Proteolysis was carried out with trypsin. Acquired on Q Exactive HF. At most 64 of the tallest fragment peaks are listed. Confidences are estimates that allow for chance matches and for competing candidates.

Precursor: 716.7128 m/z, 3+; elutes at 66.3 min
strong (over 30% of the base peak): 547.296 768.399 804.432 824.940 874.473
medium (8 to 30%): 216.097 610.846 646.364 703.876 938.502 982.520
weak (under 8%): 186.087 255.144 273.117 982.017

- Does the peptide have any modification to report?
  None to report.

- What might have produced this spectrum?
  GGASQVLEADRFLSAVGFAPR (0.99)

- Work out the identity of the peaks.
  186.087 [b3]; 216.097 [SQ internal]; 255.144 [y2-NH3]; 273.117 [b4]; 547.296 [y5]; 610.846 [y11++]; 646.364 [y6]; 703.876 [y13++]; 768.399 [y14++]; 804.432 [y8]; 824.940 [y15++]; 874.473 [y16++]; 938.502 [y17++]; 982.017 [y18++]; 982.520 [y18++ isotope]